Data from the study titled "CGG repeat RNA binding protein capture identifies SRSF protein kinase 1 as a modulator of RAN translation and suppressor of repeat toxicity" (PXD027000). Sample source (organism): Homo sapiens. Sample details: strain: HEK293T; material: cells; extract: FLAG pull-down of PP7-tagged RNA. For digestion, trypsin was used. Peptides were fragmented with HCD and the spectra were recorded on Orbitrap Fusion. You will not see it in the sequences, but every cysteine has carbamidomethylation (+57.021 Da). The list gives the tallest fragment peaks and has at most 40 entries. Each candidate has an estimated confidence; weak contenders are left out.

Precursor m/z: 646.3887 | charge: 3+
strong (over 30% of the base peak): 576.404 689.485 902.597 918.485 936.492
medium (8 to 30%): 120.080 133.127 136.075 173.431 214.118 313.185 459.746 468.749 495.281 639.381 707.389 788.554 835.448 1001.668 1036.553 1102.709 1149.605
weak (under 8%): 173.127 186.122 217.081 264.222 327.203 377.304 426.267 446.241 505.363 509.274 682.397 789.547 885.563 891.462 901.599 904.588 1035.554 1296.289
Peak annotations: y2 +LK[Label:2H(4)] 264.222; y3 +I 377.304; y4 +Q 505.363; y5 +A 576.404; y6 +L 689.485; y7 +V 788.554; y8 +N 902.597; y9 +V 1001.668; y10 +T 1102.709; b7 707.389; b8 +Q 835.448; b9 +T 936.492; b9^2+ 468.749; b10 +V 1035.554; b11 +N 1149.605; y1-18 133.127; y8-17 885.563; b9-18 918.485; b9-18^2+ 459.746; b10-18^2+ 509.274; internal VN-28 186.122; internal VN 214.118; internal SE 217.081; internal VNV 313.185; internal NVL 327.203; b10 isotope 1036.553
Rank 1: K[Label:2H(4)]TGLSSEQTVNVLAQILK[Label:2H(4)] (99%)
Modified residues: a SILAC label on K1 and a SILAC label on K18
Theoretical neutral mass: 1936.1445 Da
Precursor mass error: -0.1 ppm
Backbone bonds with an ion: 10 of 17
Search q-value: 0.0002
From protein: General transcription factor IIF subunit 1 (GTF2F1, P35269)
Protein positions: 481-498
Organism: Homo sapiens